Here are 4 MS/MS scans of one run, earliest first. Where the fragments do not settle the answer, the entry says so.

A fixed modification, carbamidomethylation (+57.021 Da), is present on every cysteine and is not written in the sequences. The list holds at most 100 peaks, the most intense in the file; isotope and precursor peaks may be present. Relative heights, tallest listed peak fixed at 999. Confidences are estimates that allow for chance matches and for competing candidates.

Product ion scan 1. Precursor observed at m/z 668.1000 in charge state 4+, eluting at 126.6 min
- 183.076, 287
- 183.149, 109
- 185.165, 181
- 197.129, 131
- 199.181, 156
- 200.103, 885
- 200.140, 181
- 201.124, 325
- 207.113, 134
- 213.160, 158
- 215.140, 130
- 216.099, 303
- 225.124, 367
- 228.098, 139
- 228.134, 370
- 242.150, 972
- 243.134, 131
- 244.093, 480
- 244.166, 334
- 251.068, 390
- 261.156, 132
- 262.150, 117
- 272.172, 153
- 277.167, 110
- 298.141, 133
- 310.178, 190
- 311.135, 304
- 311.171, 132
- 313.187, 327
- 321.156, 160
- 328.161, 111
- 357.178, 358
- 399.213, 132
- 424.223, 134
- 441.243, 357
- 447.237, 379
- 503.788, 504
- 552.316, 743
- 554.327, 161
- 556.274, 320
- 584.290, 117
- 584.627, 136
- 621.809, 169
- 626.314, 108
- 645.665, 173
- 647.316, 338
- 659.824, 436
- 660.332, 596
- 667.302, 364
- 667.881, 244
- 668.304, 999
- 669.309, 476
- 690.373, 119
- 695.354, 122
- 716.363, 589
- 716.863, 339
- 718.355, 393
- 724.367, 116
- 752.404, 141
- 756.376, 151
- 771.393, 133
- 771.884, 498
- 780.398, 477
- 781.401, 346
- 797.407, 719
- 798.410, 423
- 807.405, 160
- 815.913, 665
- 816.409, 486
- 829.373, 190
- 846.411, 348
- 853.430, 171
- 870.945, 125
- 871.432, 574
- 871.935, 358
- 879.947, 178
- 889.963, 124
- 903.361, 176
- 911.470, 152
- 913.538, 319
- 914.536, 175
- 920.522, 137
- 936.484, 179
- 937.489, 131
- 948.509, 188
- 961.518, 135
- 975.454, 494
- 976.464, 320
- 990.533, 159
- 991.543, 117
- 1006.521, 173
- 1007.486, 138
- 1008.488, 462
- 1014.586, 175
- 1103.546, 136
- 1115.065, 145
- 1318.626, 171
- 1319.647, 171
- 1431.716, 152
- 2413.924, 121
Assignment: LQAQLNELQAQLSQKEQAAEHYK at M+1 - high, 90%
Mods: none
Monoisotopic mass: 2667.3616 Da
Source protein: Nuclear mitotic apparatus protein 1 (NUMA1, Q14980)
Taxon: Homo sapiens
Interpreted peaks: 310.178 [y2]; 447.237 [y3]; 647.316 [y5]; 718.355 [y6]; 846.411 [y7]; 975.454 [y8]; 1103.546 [y9]; 1318.626 [y11]; 659.824 [y11++]; 1431.716 [y12]; 716.363 [y12++]; 780.398 [y13++]; 815.913 [y14++]; 879.947 [y15++]; 936.484 [y16++]; 242.150 [b2]; 313.187 [b3]; 441.243 [b4]; 554.327 [b5]; 797.407 [b7]; 829.373 [y7-NH3]; 771.393 [y13-H2O++]; 771.884 [y13-NH3++]; 807.405 [y14-NH3++]; 870.945 [y15-H2O++]; 871.432 [y15-NH3++]; 225.124 [b2-NH3]; 424.223 [b4-NH3]; 200.103 [int(QA)]; 200.140 [int(LN-CO)]; 201.124 [int(LS)]; 215.140 [int(EL-CO)]; 216.099 [int(SQ)]; 228.134 [int(LN)]; 243.134 [int(EL)]; 244.093 [int(NE)]; 328.161 [int(QAQ)]; 357.178 [int(LNE)]; 716.863 [y12++ 13C]; 798.410 [b7 13C]; 816.409 [y14++ 13C]; 871.935 [y15-NH3++ 13C]; 976.464 [y8 13C]

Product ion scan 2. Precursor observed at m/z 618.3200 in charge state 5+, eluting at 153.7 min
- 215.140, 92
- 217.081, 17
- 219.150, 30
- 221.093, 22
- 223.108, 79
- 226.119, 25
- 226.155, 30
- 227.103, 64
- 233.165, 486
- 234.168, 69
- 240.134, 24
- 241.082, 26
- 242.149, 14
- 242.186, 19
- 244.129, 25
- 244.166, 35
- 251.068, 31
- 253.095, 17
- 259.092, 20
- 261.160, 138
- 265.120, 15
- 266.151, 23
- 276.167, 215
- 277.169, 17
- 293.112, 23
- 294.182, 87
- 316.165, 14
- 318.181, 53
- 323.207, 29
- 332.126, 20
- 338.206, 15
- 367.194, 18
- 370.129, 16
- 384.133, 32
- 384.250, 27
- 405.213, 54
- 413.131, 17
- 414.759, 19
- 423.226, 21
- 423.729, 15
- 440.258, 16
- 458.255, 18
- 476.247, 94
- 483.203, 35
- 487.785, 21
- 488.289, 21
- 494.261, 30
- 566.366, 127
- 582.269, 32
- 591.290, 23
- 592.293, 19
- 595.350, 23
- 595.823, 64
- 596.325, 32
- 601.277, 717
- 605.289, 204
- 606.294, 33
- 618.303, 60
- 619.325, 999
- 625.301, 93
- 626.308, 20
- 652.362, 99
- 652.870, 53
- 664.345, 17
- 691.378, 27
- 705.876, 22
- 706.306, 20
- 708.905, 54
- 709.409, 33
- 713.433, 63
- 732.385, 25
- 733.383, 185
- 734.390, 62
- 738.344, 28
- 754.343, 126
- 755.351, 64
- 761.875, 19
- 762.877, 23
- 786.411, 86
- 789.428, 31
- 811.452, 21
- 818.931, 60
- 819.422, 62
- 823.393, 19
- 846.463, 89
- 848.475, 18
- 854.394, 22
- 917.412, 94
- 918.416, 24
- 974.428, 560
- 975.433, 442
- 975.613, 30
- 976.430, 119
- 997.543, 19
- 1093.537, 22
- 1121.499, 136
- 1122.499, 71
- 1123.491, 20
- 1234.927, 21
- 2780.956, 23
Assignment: YSQ[Deamidated]KEDKYEEEIKILTDKLKEAETR - low, 60%; else YSQKEDKYEEEIKILTDKLKEAETR at M+1 - very low, 30%
The 1 Da shift has two readings: isotope or deamidation.
Source protein: Tropomyosin alpha-3 chain (TPM3, P06753)
Taxon: Homo sapiens
Interpreted peaks (top candidate): 276.167 [y2]; 405.213 [y3]; 476.247 [y4]; 605.289 [y5]; 733.383 [y6]; 367.194 [y6++]; 846.463 [y7]; 487.785 [y8++]; 595.823 [y10++]; 652.362 [y11++]; 708.905 [y12++]; 223.108 [a2]; 277.169 [y2 13C]; 488.289 [y8++ 13C]; 596.325 [y10++ 13C]; 606.294 [y5 13C]; 652.870 [y11++ 13C]; 709.409 [y12++ 13C]; 734.390 [y6 13C]

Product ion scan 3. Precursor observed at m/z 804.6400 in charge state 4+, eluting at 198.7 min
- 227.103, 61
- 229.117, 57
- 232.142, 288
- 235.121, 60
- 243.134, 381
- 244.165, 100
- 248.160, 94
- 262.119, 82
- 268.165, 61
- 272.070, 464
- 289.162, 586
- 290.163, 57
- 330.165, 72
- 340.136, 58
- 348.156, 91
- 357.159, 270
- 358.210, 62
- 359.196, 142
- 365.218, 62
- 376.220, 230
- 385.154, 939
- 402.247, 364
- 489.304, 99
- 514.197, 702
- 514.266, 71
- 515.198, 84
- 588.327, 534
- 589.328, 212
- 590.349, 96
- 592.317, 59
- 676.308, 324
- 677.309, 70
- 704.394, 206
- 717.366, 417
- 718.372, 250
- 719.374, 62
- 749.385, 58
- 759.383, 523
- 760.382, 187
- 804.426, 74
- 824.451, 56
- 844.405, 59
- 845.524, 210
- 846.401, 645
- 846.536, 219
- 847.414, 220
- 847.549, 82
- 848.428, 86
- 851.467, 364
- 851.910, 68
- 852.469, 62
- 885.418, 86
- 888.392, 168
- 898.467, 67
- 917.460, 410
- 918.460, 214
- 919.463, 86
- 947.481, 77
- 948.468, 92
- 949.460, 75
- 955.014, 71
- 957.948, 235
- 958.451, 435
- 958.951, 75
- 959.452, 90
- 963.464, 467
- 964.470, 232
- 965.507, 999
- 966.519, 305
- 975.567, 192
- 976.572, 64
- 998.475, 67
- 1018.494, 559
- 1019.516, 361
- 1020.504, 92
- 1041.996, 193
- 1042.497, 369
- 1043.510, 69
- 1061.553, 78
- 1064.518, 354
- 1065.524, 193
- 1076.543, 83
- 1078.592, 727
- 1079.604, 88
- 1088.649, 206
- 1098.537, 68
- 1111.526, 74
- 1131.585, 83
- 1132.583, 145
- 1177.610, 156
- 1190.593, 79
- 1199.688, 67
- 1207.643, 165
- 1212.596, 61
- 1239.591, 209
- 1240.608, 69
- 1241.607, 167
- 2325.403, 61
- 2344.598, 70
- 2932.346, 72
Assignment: [Acetyl]-KSDLFQEDLYPPTAGPDPALTAEEWLGGR - high, 90%
Mods: acetylation on the N-terminus
Monoisotopic mass: 3214.5459 Da
Source protein: Coronin-1A (CORO1A, P31146)
Taxon: Homo sapiens
Interpreted peaks: 232.142 [y2]; 289.162 [y3]; 402.247 [y4]; 588.327 [y5]; 717.366 [y6]; 846.401 [y7]; 917.460 [y8]; 1018.494 [y9]; 1131.585 [y10]; 235.121 [b4-NH3++]; 844.405 [b15-NH3++]; 998.475 [b18-H2O++]; 1241.607 [b23-NH3++]; 290.163 [y3 13C]; 589.328 [y5 13C]; 718.372 [y6 13C]; 719.374 [y6 13C2]; 918.460 [y8 13C]; 919.463 [y8 13C2]

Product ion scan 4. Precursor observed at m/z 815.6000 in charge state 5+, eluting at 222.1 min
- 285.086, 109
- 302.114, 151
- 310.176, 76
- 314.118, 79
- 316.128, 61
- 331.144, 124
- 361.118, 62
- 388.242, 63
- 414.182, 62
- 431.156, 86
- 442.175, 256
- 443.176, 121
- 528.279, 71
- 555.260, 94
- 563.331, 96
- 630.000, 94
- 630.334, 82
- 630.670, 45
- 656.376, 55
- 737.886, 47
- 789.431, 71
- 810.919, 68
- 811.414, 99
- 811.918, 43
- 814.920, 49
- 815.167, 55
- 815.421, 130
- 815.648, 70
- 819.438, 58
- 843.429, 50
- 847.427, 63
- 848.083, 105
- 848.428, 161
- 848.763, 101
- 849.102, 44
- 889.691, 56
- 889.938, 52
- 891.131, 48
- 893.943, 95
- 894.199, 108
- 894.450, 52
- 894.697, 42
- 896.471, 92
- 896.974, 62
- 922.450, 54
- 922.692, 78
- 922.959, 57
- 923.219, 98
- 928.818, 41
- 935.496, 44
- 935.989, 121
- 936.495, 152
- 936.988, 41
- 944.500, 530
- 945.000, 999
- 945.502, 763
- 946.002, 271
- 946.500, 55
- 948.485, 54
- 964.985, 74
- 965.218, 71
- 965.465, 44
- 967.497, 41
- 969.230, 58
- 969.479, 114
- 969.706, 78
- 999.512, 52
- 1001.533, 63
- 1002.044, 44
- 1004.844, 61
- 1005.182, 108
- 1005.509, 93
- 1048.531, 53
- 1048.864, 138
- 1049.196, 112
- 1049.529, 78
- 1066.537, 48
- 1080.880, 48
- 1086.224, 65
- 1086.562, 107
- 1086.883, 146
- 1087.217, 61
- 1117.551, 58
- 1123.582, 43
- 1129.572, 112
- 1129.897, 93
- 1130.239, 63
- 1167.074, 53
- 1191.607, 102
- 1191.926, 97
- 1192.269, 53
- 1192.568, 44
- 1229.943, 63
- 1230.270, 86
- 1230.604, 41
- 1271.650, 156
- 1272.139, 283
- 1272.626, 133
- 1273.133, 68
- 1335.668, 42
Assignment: TVWDWELMN[Deamidated]DIKPIWQRPSKEVEEDEYKAFYK - low, 55%; else TVWDWELMNDIKPIWQ[Deamidated]RPSKEVEEDEYKAFYK - very low, 25%; else TVWDWELMNDIKPIWQRPSKEVEEDEYKAFYK at M+1 - very low, 15%
Source protein: Endoplasmin (HSP90B1, P14625)
Taxon: Homo sapiens
Interpreted peaks (top candidate): 310.176 [y2]; 528.279 [y4]; 656.376 [y5]; 819.438 [y6]; 948.485 [y7]; 1192.568 [y9]; 1271.650 [y20++]; 848.083 [y20+++]; 1335.668 [y21++]; 1048.864 [y25+++]; 1129.572 [y27+++]; 1191.607 [y28+++]; 1229.943 [y29+++]; 964.985 [b15++]; 922.450 [y15-H2O++]; 922.959 [y15-H2O++ 13C]; 1049.196 [y25+++ 13C]; 1049.529 [y25+++ 13C2]; 1129.897 [y27+++ 13C]; 1130.239 [y27+++ 13C2]; 1230.270 [y29+++ 13C]; 1230.604 [y29+++ 13C2]

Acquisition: Source organism: Homo sapiens. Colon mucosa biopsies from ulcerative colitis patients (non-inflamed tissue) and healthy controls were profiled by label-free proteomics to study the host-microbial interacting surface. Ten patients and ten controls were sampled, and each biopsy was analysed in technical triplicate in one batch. Conditions of this sample: material: colon mucosa biopsy (sigmoid); clinical group: ulcerative colitis (non-inflamed tissue); method: nanoLC C18, Q Exactive Plus, positive DDA, label-free. Digested with trypsin. Fragmentation mode: HCD.